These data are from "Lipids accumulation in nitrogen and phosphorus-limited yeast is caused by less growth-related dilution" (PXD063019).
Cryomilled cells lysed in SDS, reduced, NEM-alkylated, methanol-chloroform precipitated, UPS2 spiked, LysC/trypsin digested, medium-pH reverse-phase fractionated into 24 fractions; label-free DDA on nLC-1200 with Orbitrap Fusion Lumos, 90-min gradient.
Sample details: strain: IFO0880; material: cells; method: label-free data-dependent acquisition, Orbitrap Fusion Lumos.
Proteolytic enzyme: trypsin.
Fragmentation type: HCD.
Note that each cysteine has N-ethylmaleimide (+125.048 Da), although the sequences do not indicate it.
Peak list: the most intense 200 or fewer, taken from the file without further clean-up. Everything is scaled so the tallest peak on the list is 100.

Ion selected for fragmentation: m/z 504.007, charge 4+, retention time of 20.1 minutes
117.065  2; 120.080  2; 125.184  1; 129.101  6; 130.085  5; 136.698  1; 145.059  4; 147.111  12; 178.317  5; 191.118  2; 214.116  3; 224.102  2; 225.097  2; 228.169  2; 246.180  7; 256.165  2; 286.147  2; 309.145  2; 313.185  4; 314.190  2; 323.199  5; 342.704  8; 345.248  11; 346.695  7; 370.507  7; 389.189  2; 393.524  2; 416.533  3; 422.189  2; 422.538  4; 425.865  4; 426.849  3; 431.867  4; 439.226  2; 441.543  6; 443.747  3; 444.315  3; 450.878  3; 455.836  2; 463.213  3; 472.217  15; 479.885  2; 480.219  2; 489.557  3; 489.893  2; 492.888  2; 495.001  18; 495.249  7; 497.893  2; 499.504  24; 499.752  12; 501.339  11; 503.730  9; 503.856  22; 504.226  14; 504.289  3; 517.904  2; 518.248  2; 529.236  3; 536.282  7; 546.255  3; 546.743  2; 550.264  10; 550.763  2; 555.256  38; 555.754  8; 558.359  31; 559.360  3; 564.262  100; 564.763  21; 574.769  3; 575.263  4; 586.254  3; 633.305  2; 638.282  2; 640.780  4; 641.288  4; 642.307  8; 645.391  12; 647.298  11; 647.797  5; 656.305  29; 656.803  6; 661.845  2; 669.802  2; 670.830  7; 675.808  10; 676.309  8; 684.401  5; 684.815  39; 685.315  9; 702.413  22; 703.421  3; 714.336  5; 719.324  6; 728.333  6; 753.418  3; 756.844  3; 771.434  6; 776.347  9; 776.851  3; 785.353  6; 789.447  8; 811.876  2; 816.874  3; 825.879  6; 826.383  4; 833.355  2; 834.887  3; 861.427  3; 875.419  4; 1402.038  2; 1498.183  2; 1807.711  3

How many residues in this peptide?
Its length is 21 residues.

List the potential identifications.
ERGEGGSNRPSPSGSGGVVVK
Posterior probability: 0.99

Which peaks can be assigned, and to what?
564.262: b(11)^2
684.815: b(14)^2
555.256: b(11)-18^2
558.359: y(6)
656.305: b(13)^2
499.504: parent-18^4
702.413: y(8)
564.763: b(11)^2 iso1
472.217: b(4)
645.391: y(7)
147.111: y(1)
499.752: parent-17^4
345.248: y(3)
501.339: y(5)
647.298: b(13)-18^2
675.808: b(14)-18^2
685.315: b(14)^2 iso1
776.347: b(17)-18^2
789.447: y(9)
676.309: b(14)-18^2 iso1
342.704: y(8)-18^2
555.754: b(11)-18^2 iso1
246.180: y(2)
771.434: y(9)-18
129.101: y(1)-18
785.353: b(17)^2
656.803: b(13)^2 iso1
728.333: b(15)^2
825.879: b(18)-18^2
719.324: b(15)-18^2
130.085: y(1)-17
684.401: y(8)-18
323.199: y(7)^2
647.797: b(13)-18^2 iso1
826.383: b(18)-18^2 iso1
313.185: int GGVV
875.419: b(19)-18^2
145.059: int GS
463.213: b(9)-18^2
529.236: b(5)
586.254: b(6)
756.844: b(16)^2
834.887: b(18)^2
444.315: y(4)
443.747: y(10)^2
776.851: b(17)-18^2 iso1
559.360: y(6) iso1
703.421: y(8) iso1
256.165: int GVV
117.065: int GS-28
228.169: y(2)-18
286.147: b(2)